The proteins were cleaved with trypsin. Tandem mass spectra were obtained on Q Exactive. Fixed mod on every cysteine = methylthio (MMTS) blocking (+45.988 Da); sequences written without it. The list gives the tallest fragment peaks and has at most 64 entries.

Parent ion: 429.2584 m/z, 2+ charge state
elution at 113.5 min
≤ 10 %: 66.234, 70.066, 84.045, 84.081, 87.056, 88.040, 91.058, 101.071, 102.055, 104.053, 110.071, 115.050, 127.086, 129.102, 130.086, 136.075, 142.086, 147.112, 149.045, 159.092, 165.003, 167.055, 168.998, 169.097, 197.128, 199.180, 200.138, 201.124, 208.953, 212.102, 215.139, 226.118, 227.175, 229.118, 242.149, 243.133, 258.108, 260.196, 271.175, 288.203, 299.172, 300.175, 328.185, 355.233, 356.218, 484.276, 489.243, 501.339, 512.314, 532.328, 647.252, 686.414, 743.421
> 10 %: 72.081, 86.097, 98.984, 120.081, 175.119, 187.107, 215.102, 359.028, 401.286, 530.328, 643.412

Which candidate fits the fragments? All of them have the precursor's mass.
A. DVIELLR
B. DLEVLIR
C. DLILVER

DVIELLR, listed as A. The b and y ions that match come to 7 for A, 4 for B and 2 for C.

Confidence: 0.99
Annotation: 175.119 y1 | 288.203 y2 | 401.286 y3 | 530.328 y4 | 643.412 y5 | 215.102 b2 | 328.185 b3 | 271.175 y2-17 | 512.314 y4-18 | 88.040 a1 | 187.107 a2 | 199.180 internal LL-28 | 215.139 internal IE-28 | 227.175 internal LL | 243.133 internal IE | 356.218 internal IEL | 72.081 V immonium | 84.045 E-18 immonium | 86.097 L/I immonium | 102.055 E immonium